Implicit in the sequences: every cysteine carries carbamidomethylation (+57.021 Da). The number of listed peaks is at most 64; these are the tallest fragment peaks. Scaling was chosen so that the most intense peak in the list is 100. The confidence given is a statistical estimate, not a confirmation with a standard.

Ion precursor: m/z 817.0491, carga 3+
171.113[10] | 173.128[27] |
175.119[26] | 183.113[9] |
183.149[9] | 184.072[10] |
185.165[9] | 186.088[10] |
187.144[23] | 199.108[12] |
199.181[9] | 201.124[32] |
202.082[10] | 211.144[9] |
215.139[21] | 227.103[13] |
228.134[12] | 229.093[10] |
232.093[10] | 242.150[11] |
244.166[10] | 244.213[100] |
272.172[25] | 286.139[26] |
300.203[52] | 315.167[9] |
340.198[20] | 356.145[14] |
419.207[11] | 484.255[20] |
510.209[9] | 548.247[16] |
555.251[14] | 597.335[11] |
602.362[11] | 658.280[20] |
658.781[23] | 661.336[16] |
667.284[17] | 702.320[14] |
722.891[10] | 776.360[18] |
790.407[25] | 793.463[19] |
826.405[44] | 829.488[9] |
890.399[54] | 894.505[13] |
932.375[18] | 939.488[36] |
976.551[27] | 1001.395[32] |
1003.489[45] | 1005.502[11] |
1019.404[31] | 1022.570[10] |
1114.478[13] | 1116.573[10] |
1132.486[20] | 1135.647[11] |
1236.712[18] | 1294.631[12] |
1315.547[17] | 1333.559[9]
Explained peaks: y7 = 890.399, y8 = 1003.489, y7-CH4SO = 826.405, y8-CH4SO = 939.488, b9-H2O = 1001.395, b9 = 1019.404, y1 = 175.119, y2 = 272.172, b12-NH3++ = 658.781, y4-CH4SO = 484.255, b12-H2O++ = 658.280, b10 = 1132.486, y6 = 776.360, b8 = 932.375, b12-H2O = 1315.547, b12++ = 667.284, y4 = 548.247, y5 = 661.336, b6 = 702.320, b5 = 555.251, b10-H2O = 1114.478, y3 = 419.207, y5-CH4SO = 597.335, y9 = 1116.573, b9++ = 510.209, int. SIN = 315.167, b12 = 1333.559
Plausible peptides: {"HTSQTFDDSINSLINDLEM(ox)PR": 0.99}
Formula: C102H161N29O39S
Theoretical neutral mass: 2448.1227 Da
Matched intensity: 47%
Backbone bonds with an ion: 14 of 20
Protein: Uncharacterized protein (EHI_091520, C4M9E0)
Location: 265-285
Species: Entamoeba histolytica

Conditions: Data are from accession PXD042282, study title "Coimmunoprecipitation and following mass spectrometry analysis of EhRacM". Source organism: Entamoeba histolytica HM-1:IMSS. Sample conditions: strain: HM-1:IMSS; material: trophozoites; genotype: empty vector (pEhEx-HA mock); treatment: DSP crosslinking; medium: BIS medium; extract: anti-HA co-immunoprecipitation eluate. Protease: trypsin. The instrument in this experiment was Orbitrap Fusion Lumos.